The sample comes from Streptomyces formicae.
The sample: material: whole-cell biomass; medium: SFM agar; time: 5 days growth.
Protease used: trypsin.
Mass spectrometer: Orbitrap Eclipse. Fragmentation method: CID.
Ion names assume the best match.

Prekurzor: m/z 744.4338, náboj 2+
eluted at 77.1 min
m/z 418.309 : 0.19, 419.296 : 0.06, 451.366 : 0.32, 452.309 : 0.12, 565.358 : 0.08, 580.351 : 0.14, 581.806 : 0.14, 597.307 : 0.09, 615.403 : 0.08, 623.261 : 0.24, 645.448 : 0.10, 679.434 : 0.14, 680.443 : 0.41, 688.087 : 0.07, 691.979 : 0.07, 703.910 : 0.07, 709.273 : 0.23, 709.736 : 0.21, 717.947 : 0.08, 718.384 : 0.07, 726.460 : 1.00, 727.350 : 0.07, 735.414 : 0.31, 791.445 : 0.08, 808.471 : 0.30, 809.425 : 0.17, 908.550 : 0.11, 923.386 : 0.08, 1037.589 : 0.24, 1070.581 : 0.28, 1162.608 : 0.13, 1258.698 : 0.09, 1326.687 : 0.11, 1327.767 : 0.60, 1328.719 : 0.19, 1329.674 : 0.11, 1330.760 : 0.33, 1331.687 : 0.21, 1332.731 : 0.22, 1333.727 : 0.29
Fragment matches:
735.414 p-H2O 2+
808.471 y4
1070.581 y6
418.309 b1
809.425 b4
580.351 y2
679.434 y3
565.358 b2
791.445 b4-H2O
Peptide: [+304.2071]-LFDEVEK[+304.2071]
Conf.: near certain
Not ruled out: n/a
Modified residues: a TMTpro tag on the N-terminus and a TMTpro tag on K7; Chemical formula: C56[13C]14H112N10[15N]4O20; Monoisotopic mass: 1486.8528 Da; Error: +0.1 ppm; Explained intensity: 21%; Measured neutral mass: 1486.853 Da; Residues whose order the peaks leave open: E6-K7